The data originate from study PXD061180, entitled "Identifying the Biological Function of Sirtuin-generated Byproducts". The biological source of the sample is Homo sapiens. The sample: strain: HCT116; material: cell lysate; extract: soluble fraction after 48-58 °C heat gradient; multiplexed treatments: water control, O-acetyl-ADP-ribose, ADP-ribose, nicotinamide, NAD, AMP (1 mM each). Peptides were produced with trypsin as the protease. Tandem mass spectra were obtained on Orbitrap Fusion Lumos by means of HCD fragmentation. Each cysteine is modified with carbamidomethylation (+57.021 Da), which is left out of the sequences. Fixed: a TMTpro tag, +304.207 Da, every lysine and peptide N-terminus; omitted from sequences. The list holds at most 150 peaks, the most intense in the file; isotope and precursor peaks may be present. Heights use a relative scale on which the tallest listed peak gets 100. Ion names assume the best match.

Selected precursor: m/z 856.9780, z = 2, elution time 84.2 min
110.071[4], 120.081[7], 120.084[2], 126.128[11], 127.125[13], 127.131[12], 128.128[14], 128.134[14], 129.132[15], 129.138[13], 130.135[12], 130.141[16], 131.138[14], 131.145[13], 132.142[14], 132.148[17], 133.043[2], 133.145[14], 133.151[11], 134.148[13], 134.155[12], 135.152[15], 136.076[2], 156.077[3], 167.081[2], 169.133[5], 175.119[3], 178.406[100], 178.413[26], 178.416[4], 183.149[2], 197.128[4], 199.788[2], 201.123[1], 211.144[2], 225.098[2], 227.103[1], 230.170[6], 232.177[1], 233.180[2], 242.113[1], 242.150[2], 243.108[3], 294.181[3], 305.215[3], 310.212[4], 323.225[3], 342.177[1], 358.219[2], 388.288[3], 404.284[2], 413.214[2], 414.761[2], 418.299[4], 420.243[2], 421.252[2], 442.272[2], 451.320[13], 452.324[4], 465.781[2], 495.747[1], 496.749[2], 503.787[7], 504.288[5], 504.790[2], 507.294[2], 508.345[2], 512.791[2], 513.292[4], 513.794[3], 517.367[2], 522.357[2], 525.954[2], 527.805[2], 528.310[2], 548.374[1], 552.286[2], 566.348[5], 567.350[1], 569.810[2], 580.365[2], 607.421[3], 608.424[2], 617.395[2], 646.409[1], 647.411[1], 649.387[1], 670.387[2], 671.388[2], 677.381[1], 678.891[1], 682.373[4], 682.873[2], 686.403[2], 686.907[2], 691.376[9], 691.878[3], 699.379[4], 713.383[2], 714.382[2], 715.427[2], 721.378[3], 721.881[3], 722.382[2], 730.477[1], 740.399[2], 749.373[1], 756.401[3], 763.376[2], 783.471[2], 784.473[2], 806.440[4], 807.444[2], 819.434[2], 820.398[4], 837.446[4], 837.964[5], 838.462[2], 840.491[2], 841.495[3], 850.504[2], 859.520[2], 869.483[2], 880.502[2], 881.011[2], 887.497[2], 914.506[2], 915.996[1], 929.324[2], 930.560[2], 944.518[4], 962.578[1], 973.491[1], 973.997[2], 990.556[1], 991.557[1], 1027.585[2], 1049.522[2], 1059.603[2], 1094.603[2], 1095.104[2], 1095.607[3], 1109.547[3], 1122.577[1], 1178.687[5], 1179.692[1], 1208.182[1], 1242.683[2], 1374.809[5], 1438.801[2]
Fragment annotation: {"132.15": "reporter", "130.14": "reporter", "135.15": "reporter", "129.13": "reporter", "131.14": "reporter", "132.14": "reporter", "128.13": "reporter", "133.15": "reporter", "128.13": "reporter", "134.15": "reporter", "127.13": "reporter", "129.14": "reporter", "131.15": "reporter", "127.13": "reporter", "130.14": "reporter", "134.16": "reporter", "126.13": "reporter", "133.15": "reporter", "418.30": "b1", "110.07": "immonium H", "305.22": "intact tag", "243.11": "y2", "156.08": "y1", "1059.60": "b7", "225.10": "y2-H2O", "859.52": "b5", "617.40": "b3", "930.56": "b6", "413.21": "y4", "730.48": "b4", "342.18": "y3"}
Plausible peptides:
1. IQALEAELQAVSH (90%)
PTMs: only the fixed ones | Formula: C69[13C]7H126N18[15N]2O24 | Calculated monoisotopic mass: 1711.9429 Da | Mass error: -0.9 ppm | Intensity explained: 39% | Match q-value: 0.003 | Source protein: Golgin subfamily A member 3 (GOLGA3, Q08378) | Species: Homo sapiens | Neutral mass: 1711.941 Da | Termini: one end was not made by the enzyme | Residues the ladder does not order: Q2-A3, L8-Q9